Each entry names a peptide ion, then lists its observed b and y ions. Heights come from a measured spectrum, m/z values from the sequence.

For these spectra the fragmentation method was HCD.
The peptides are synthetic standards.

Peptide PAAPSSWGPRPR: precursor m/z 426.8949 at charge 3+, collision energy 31
-----
169.097 | 350 b(2)
175.119 | 120 y(1)
240.134 | 130 b(3)
272.172 | 90 y(2)
384.717 | 40 y(6)^2
428.233 | 40 y(7)^2
471.749 | 100 y(8)^2
520.275 | 1000 y(9)^2
525.326 | 20 y(4)
555.794 | 760 y(10)^2
582.347 | 30 y(5)
591.312 | 830 y(11)^2
768.426 | 10 y(6)
855.458 | 10 y(7)
942.490 | 10 y(8)
-----

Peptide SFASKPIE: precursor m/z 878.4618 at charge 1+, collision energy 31
-----
148.060 | 50 y(1)
235.108 | 900 b(2)
261.145 | 60 y(2)
306.145 | 1000 b(3)
358.197 | 690 y(3)
393.177 | 940 b(4)
486.292 | 350 y(4)
521.272 | 270 b(5)
573.324 | 140 y(5)
618.325 | 290 b(6)
644.361 | 110 y(6)
731.409 | 520 b(7)
-----

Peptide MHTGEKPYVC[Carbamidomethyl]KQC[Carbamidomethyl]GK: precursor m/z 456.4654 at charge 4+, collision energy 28
-----
147.113 | 35 y(1)
204.134 | 53 y(2)
246.615 | 35 y(4)^2
261.127 | 105 b(7)^3
269.107 | 737 b(2)
310.663 | 18 y(5)^2
364.165 | 123 y(3)
370.154 | 88 b(3)
380.516 | 631 y(9)^3
390.678 | 105 y(6)^2
391.187 | 53 b(7)^2
423.214 | 35 y(10)^3
427.176 | 35 b(4)
440.212 | 193 y(7)^2
472.718 | 35 b(8)^2
485.236 | 175 y(12)^3
492.223 | 140 y(4)
518.918 | 1000 y(13)^3
521.744 | 246 y(8)^2
522.253 | 211 b(9)^2
556.218 | 193 b(5)
559.583 | 105 b(14)^3
564.605 | 737 y(14)^3
570.270 | 965 y(9)^2
602.268 | 35 b(10)^2
620.318 | 88 y(5)
634.318 | 70 y(10)^2
666.315 | 53 b(11)^2
684.313 | 53 b(6)
698.839 | 35 y(11)^2
727.350 | 105 y(12)^2
777.874 | 53 y(13)^2
780.349 | 140 y(6)
781.366 | 53 b(7)
879.418 | 88 y(7)
1042.481 | 18 y(8)
1043.498 | 18 b(9)
1139.534 | 35 y(9)
-----

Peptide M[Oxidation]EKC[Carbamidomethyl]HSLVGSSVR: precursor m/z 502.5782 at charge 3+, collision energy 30
-----
175.119 | 120 y(1)
277.085 | 50 b(2)
302.674 | 30 y(6)^2
351.639 | 80 b(5)^2
395.155 | 410 b(6)^2
448.251 | 90 y(4)
451.697 | 250 b(7)^2
471.262 | 40 y(9)^2
501.231 | 110 b(8)^2
505.273 | 1000 y(5)
551.277 | 70 y(10)^2
604.341 | 780 y(6)
615.325 | 70 y(11)^2
679.846 | 40 y(12)^2
702.270 | 70 b(5)
717.425 | 260 y(7)
789.302 | 30 b(6)
804.457 | 160 y(8)
902.386 | 30 b(7)
-----

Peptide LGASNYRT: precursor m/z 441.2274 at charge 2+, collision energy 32
-----
120.066 | 10 y(1)
171.113 | 280 b(2)
242.150 | 30 b(3)
276.167 | 30 y(2)
439.230 | 70 y(3)
553.273 | 120 y(4)
640.305 | 330 y(5)
711.342 | 300 y(6)
768.363 | 1000 y(7)
-----

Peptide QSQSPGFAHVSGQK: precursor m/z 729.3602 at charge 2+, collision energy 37
-----
147.113 | 180 y(1)
216.098 | 350 b(2)
332.193 | 160 y(3)
344.156 | 160 b(3)
419.225 | 680 y(4)
465.743 | 80 y(9)^2
514.270 | 380 y(10)^2
518.293 | 330 y(5)
557.786 | 60 y(11)^2
655.352 | 490 y(6)
726.389 | 340 y(7)
873.458 | 170 y(8)
930.479 | 350 y(9)
940.427 | 30 b(9)
1027.532 | 1000 y(10)
1114.564 | 380 y(11)
1242.623 | 30 y(12)
1329.655 | 30 y(13)
-----

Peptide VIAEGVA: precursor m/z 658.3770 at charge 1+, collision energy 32
-----
189.123 | 165 y(2)
213.160 | 1000 b(2)
246.145 | 139 y(3)
284.197 | 709 b(3)
375.187 | 139 y(4)
413.239 | 240 b(4)
446.225 | 127 y(5)
470.261 | 696 b(5)
569.329 | 165 b(6)
-----